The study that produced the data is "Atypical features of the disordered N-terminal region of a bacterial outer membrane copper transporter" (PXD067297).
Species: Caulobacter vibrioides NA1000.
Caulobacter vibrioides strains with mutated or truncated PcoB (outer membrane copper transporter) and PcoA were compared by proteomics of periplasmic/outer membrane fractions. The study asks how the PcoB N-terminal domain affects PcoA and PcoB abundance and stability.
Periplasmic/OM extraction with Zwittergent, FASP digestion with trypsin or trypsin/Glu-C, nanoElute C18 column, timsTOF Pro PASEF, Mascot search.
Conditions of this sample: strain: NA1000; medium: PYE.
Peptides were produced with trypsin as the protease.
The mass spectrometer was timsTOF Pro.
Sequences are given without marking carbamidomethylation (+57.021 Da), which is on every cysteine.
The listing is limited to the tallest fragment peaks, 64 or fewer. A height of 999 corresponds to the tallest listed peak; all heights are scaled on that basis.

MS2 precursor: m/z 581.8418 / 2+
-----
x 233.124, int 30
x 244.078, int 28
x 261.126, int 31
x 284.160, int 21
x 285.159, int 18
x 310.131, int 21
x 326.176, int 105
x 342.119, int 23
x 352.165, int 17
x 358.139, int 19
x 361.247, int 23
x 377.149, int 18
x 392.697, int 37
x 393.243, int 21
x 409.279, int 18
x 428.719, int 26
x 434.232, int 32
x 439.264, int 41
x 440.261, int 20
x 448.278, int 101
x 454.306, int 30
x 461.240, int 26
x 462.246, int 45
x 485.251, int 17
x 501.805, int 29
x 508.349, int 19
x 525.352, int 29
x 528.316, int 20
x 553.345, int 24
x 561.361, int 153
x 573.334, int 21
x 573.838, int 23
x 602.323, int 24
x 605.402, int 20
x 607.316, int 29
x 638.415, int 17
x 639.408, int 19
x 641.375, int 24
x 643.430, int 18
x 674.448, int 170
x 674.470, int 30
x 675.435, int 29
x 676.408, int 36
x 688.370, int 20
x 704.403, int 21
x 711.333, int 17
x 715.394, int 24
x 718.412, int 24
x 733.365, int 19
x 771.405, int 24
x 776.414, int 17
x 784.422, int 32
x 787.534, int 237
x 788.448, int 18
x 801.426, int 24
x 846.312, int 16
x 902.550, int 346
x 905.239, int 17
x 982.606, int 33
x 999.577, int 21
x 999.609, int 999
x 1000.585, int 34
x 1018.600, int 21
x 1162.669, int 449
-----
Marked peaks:
361.247 → y3
448.278 → y4
561.361 → y5
674.448 → y6
787.534 → y7
902.550 → y8
999.609 → y9
261.126 → b2
602.323 → b5
715.394 → b6
358.139 → b3-H2O
784.422 → b7-H2O
573.334 → precursor-NH3++
1162.669 → precursor
573.838 → precursor-NH3++ 13C
Top hit: YPDLLLSTLK
Estimated confidence: 0.99
Elemental formula: C55H91N11O16 | Calculated monoisotopic mass: 1161.6645 Da | Precursor mass error: +3.9 ppm | Matched intensity: 68% | Bond coverage: 7 of 9 | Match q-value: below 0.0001 | From protein: Circularly permuted ATP-grasp type 2 protein (CCNA_01674, A0A0H3C758) | Position in protein: 217-226 | Taxon: Caulobacter vibrioides